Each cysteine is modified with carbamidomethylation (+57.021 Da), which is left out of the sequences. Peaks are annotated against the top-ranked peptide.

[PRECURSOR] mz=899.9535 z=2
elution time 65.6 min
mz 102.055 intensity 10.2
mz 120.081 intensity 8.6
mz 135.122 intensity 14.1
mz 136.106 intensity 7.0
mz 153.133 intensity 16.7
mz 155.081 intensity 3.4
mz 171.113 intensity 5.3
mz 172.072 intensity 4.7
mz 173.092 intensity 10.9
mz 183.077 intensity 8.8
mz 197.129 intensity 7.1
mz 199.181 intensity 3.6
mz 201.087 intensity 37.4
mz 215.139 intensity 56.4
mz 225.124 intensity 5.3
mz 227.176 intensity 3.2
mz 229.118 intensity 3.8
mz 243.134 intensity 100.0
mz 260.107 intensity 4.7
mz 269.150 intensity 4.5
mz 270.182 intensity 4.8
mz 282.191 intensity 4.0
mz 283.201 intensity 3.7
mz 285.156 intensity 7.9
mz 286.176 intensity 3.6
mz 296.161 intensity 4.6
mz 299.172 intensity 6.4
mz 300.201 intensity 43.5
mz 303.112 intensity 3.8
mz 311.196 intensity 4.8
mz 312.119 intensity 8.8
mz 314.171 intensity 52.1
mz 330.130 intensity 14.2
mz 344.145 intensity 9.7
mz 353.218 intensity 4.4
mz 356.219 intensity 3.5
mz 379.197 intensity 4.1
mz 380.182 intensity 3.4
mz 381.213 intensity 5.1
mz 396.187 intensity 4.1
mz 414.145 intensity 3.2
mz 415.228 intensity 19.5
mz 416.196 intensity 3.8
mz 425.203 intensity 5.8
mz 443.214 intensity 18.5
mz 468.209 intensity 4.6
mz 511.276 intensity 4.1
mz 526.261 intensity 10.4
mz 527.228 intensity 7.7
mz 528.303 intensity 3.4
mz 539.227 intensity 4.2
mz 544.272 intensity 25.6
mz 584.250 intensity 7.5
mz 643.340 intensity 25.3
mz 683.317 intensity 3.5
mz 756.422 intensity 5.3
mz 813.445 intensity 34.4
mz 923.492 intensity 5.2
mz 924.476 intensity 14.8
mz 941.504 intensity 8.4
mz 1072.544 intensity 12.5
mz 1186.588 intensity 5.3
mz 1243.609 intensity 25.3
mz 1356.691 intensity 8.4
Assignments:
153.133 y1+ +K[+6.0201]
300.201 y2+ +F
415.228 y3+ +D
544.272 y4+ +E
643.340 y5+ +V
756.422 y6+ +L
813.445 y7+ +G
941.504 y8+ +Q
1072.544 y9+ +M
1186.588 y10+ +N
1243.609 y11+ +G
1356.691 y12+ +L
243.134 b2+ +LE
314.171 b3+ +A
443.214 b4+ +E
135.122 y1-H2O+
136.106 y1-NH3+
282.191 y2-H2O+
526.261 y4-H2O+
923.492 y8-H2O+
924.476 y8-NH3+
225.124 b2-H2O+
296.161 b3-H2O+
425.203 b4-H2O+
215.139 a2+
286.176 a3+
171.113 internal LG
172.072 internal GN
173.092 internal EA-CO
183.077 internal EA-H2O
201.087 internal EA
229.118 internal VE
260.107 internal MQ
270.182 internal GLV
285.156 internal LGN
299.172 internal QGL
303.112 internal GNM
312.119 internal EAE-H2O
330.130 internal EAE
344.145 internal VED
416.196 internal LGNM
102.055 E immonium
120.081 F immonium
Interpretation: LEAELGNMQGLVEDFK[+6.0201]
Reliability: 99%
Modifications: a heavy SILAC label on K16
Theoretical neutral mass: 1797.8914 Da
Precursor mass error: +0.6 ppm
Matched intensity: 88%
Bonds covered: 14 of 15
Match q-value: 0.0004
Source protein: Keratin, type II cytoskeletal 8 (Krt8, P11679)
Organism: Mus musculus
Measured neutral mass: 1797.892 Da

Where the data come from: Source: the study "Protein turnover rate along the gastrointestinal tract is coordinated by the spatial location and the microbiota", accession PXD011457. In terms of species, the sample is from Mus musculus. Epithelial cells were lysed in boiling SDS buffer, digested with LysC by FASP and fractionated by SAX into pH fractions. Mucus samples were prepared by FASP with guanidinium chloride. Analysis was by nanoLC-MS/MS on a Q Exactive. Experimental condition: treatment: germ-free. Ions fragmented via HCD.